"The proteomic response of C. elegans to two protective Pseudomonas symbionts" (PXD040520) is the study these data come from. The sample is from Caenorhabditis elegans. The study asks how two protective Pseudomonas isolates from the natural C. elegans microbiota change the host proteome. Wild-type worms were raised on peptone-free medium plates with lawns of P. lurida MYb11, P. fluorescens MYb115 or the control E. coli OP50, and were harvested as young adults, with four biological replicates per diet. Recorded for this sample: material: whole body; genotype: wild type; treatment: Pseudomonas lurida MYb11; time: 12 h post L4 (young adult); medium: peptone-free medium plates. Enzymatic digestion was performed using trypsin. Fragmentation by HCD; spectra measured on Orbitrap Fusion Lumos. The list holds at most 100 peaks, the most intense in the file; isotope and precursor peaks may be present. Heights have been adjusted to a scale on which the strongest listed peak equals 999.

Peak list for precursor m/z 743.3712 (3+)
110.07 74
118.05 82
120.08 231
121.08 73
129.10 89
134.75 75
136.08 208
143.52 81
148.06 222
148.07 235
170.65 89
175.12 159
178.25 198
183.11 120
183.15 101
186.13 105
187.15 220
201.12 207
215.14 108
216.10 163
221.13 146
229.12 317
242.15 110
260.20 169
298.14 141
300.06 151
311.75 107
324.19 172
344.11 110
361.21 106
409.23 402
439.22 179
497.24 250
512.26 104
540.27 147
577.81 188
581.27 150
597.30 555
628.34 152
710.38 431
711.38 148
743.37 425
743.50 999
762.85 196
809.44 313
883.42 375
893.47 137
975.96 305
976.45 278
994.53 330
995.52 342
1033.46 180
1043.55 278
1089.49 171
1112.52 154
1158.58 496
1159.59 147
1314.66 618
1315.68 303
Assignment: (pyro)-QVIDSSSTLGVDSFVIGMPHR 0.99
Modified residues: cyclisation to pyroglutamate on the N-terminus
Formula: C97H154N26O32S
Precursor error: -1.1 ppm
Share of listed intensity explained: 34%
Backbone bonds with an ion: 11 of 20
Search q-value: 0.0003
Neutral mass: 2227.092 Da
Order not fixed by the main ion series: Q1-I3, S5-L9, G10-V11, S13-F14, P19-H20
Identified fragments: 1314.66 y12, 597.30 y5, 1158.58 y10, 710.38 y6, 409.23 y3, 809.44 y7, 1043.55 y9, 120.08 F immonium, 439.22 b4, 324.19 b3, 175.12 y1, 711.38 y6 13C, 540.27 y4, 1159.59 y10 13C, 183.11 a2, 110.07 H immonium